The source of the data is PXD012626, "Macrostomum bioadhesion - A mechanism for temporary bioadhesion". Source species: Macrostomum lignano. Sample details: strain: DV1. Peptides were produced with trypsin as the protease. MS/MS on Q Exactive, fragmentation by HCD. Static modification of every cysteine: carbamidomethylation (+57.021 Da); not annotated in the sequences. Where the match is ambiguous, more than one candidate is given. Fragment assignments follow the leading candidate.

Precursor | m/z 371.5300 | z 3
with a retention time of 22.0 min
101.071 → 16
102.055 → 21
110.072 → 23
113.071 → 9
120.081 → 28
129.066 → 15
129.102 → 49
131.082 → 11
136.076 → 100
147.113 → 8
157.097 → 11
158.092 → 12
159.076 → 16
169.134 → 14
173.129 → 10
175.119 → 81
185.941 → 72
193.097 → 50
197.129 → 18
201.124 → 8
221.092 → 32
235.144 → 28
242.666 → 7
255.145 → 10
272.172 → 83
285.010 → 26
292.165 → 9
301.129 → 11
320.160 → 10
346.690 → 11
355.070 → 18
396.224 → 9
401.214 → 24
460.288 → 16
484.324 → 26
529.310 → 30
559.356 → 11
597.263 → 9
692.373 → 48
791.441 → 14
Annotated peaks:
immonium Y: 136.076
y2: 272.172
y1: 175.119
int(GY-CO): 193.097
y5: 692.373
int(GY): 221.092
y4: 529.310
y3: 401.214
immonium E: 102.055
b2: 159.076
y6: 791.441
y1-NH3: 158.092
a2: 131.082
y5^2: 346.690
y2-NH3: 255.145
int(GYV): 320.160
y6^2: 396.224
int(YK): 292.165
Leading candidate: TGYVYKEPR
Match probability: 0.99
Alternatives: none found
Modified residues: none; Monoisotopic mass: 1111.5662 Da; Precursor error: +1.8 ppm; Bonds covered: 7 of 8; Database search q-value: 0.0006; Neutral mass: 1111.568 Da; Residues the ladder does not order: T1-G2